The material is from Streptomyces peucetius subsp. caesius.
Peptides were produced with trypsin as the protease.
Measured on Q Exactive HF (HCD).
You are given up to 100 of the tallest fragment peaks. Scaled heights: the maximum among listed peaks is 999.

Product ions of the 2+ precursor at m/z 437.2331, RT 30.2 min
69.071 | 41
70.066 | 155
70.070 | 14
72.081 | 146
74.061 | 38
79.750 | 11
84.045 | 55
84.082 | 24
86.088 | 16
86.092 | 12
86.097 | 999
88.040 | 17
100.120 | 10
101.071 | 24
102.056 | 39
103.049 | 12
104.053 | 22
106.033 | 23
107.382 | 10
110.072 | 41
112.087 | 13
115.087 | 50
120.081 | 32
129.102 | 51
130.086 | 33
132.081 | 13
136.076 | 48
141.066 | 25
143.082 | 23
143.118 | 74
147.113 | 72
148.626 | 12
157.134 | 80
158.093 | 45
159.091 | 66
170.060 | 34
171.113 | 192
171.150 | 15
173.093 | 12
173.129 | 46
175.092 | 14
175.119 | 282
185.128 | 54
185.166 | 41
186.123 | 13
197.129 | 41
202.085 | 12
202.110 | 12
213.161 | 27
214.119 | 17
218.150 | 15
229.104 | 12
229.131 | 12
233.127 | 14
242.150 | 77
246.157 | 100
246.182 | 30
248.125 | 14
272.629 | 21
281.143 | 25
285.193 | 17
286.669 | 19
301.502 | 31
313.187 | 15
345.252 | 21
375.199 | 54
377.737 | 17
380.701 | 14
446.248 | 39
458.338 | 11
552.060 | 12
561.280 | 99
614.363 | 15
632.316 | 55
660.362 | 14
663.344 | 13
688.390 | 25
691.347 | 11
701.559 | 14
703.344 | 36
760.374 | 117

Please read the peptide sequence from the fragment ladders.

Charge 2+ and m/z 437.2331 put the neutral mass of the precursor at 872.452 Da.

y series (read from the C-terminus; start 19.018, water plus a proton):
y1 175.119: +156.101 = R
y2 246.157: +71.038 = A
y3 375.199: +129.042 = E
y4 561.280: +186.081 = W
y5 632.316: +71.036 = A
y(n) 760.374: +128.058 = a gap that fits Q, or A + G (order open)
Gap from the last y ion to MH+: 113.08 = L/I

b ions read from the N-terminal end; the starting point is a proton (1.007):
b2 171.113: +170.106 = a gap that fits A + V, or G + L/I (order open)
b3 242.150: +71.037 = A
b4 313.187: +71.037 = A

From b 171.113, y 760.374 and the neutral mass: 57.02 = G

So the match is IGAAWEAR, and its mass works out to 872.450 Da. The mass differences alone cannot distinguish L from I.

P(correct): 0.99
Ions assigned:
  84.05 imm(E-H2O)
  86.10 imm(L/I)
  102.06 imm(E)
  112.09 imm(R-NH3)
  115.09 internal AA-CO
  143.08 internal AA
  143.12 a2
  158.09 y1-NH3
  159.09 imm(W)
  171.11 b2
  175.12 y1
  229.13 y2-NH3
  242.15 b3
  246.16 y2
  272.63 y4-NH3^2
  281.14 y4^2
  285.19 a4
  313.19 b4
  375.20 y3
  561.28 y4
  632.32 y5
  760.37 y7